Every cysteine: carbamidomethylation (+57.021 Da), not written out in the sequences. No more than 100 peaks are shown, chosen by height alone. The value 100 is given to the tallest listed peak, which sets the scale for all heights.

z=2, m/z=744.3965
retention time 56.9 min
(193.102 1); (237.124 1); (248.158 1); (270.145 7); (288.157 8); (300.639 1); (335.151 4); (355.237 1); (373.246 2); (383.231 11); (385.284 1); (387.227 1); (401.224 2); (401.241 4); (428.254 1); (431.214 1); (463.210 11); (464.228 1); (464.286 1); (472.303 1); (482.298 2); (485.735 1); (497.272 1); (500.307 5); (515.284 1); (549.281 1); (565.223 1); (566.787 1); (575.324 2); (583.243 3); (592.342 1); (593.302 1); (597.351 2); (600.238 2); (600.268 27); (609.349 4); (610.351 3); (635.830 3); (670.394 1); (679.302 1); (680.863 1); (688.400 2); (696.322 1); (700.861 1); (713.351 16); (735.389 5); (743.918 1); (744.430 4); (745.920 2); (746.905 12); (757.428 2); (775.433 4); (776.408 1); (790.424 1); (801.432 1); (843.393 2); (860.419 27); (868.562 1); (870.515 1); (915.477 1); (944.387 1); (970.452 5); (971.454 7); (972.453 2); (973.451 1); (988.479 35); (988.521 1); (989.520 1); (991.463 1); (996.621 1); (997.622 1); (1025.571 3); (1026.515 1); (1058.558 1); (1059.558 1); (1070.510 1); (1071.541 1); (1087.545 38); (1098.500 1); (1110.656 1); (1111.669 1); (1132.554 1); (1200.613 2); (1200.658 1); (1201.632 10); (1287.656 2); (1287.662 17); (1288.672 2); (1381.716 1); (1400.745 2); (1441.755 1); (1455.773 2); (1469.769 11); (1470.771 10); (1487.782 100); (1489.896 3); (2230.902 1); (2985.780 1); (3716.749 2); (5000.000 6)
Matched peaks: y2 +CR at 335.151; y3 +Q at 463.210; y4 +H at 600.268; y5 +I at 713.351; y6 +F at 860.419; y7 +Q at 988.479; y8 +V at 1087.545; y10 +SI at 1287.662; y11 +L at 1400.745; b3 +SLS at 288.157; b4 +I at 401.241; b5 +V at 500.307; b7 +QF at 775.433; b9 +IH at 1025.571; y4-NH3 at 583.243; y5-NH3 at 696.322; y6-NH3 at 843.393; y7-NH3 at 971.454; y8-NH3 at 1070.510; b3-H2O at 270.145; b4-H2O at 383.231; b5-H2O at 482.298; b7-H2O at 757.428; b8-H2O at 870.515; a4 at 373.246; prec-H2O^2 at 735.389; prec at 1487.782; y7-NH3 isotope at 972.453; y7-NH3 2nd isotope at 973.451; y10 isotope at 1288.672
Candidate sequences:
- SLSIVQFIHQCR: 0.99
Precursor error: +4.7 ppm; Cleavages seen: 10 of 11; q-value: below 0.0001; Stretches of unproven order: C11-R12

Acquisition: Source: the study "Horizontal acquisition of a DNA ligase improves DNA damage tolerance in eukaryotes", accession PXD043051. The analysed material came from Adineta vaga. The sample: material: whole animal soluble protein extract. Protease used: trypsin. What were the spectra measured on? timsTOF Pro.